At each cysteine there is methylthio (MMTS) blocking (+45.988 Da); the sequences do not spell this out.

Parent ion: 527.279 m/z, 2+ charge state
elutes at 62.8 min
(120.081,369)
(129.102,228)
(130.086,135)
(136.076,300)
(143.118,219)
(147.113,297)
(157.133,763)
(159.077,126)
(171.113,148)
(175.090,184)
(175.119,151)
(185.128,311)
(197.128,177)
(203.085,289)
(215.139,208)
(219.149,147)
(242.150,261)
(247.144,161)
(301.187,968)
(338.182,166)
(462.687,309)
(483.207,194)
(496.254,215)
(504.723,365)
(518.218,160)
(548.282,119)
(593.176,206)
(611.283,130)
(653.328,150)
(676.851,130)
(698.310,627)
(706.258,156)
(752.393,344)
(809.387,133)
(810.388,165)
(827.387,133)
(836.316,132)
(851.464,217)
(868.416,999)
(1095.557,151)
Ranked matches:
1) MAVSIVDYR, 0.90
Modified residues: none | Theoretical neutral mass: 1052.5325 Da | Cleavages seen: 4 of 8 | Protein's organism: Rattus norvegicus | Observed mass: 1052.543 Da | Order taken from the database: M1-A2, S4-D7
Interpreted peaks: 175.119 = y1, 338.182 = y2, 752.393 = y6, 851.464 = y7, 203.085 = b2, 175.090 = a2, 136.076 = imm(Y)

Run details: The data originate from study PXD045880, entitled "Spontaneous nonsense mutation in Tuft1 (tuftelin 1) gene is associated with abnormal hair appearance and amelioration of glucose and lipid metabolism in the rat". Source organism: Rattus norvegicus. Conditions of this sample: strain: BXH6 recombinant inbred; material: liver; genotype: Tuft1 nonsense mutant. Digestion of the proteins employed trypsin. Peptides were fragmented with HCD and the spectra were recorded on Orbitrap Exploris 480.